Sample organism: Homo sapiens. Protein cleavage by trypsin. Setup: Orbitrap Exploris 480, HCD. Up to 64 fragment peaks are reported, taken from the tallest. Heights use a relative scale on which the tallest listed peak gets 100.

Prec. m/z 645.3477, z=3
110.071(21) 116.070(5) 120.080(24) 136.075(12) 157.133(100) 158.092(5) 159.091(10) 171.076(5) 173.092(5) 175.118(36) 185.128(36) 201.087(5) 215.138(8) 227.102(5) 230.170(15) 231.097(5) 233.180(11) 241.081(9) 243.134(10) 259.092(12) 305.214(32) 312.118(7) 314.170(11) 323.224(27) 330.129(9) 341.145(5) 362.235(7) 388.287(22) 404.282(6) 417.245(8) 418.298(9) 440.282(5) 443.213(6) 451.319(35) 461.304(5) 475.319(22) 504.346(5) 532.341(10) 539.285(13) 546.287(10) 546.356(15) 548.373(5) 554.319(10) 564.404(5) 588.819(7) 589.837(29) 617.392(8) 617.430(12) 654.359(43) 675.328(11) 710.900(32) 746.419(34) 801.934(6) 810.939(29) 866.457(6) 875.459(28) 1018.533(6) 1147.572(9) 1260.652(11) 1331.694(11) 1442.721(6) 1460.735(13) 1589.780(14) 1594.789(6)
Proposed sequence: ALEEALEAK[+304.2071]EELER, probability 99%
Modifications: a TMTpro tag on K9; Theoretical neutral mass: 1933.0329 Da; Precursor error: -6.0 ppm; Protein: Myosin-11 (MYH11, P35749); Measured neutral mass: 1933.021 Da; Residues the ladder does not order: A1-L2, L12-E13
Ions assigned: 157.133 = a_2, 158.092 = y_1-NH3, 173.092 = int(EA-CO), 175.118 = y_1, 185.128 = b_2, 201.087 = int(EA), 215.138 = int(LE-CO), 231.097 = int(EE-CO), 241.081 = int(EE-H2O), 243.134 = int(LE), 259.092 = int(EE), 305.214 = cleaved tag, 312.118 = int(EEA-H2O), 314.170 = b_3, 330.129 = int(EEA), 417.245 = y_3, 443.213 = b_4, 504.346 = int(AK[+304.2071]), 546.287 = y_4, 554.319 = y_6++, 589.837 = y_7++, 654.359 = y_8++, 675.328 = y_5, 710.900 = y_9++, 746.419 = y_10++, 801.934 = y_11-H2O++, 810.939 = y_11++, 866.457 = y_12-H2O++, 875.459 = y_12++